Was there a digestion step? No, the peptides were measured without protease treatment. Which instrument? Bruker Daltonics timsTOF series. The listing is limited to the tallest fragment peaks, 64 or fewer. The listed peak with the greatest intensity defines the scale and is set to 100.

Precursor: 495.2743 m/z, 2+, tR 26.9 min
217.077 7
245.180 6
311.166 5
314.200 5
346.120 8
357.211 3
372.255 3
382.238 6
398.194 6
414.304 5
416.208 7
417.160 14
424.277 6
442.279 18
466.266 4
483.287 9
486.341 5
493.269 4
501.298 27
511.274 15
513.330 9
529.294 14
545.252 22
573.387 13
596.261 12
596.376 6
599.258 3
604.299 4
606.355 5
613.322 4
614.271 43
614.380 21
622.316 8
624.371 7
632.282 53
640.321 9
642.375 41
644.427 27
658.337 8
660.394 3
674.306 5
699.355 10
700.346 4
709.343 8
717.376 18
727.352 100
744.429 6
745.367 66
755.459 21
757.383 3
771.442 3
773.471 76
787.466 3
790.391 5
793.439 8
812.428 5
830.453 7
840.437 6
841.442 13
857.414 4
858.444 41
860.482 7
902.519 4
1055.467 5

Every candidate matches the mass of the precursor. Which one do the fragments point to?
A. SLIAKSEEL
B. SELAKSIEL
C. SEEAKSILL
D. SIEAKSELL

Choose C, SEEAKSILL.

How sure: secure
Fragment matches: 245.180 y2 +LL, 573.387 y5 +KSI, 644.427 y6 +A, 773.471 y7 +E, 902.519 y8 +E, 217.077 b2 +SE, 346.120 b3 +E, 417.160 b4 +A, 545.252 b5 +K, 632.282 b6 +S, 745.367 b7 +I, 858.444 b8 +L, 314.200 y6-NH3²⁺, 755.459 y7-H2O, 614.271 b6-H2O, 727.352 b7-H2O, 840.437 b8-H2O, 717.376 a7, 830.453 a8, 416.208 internal EAKS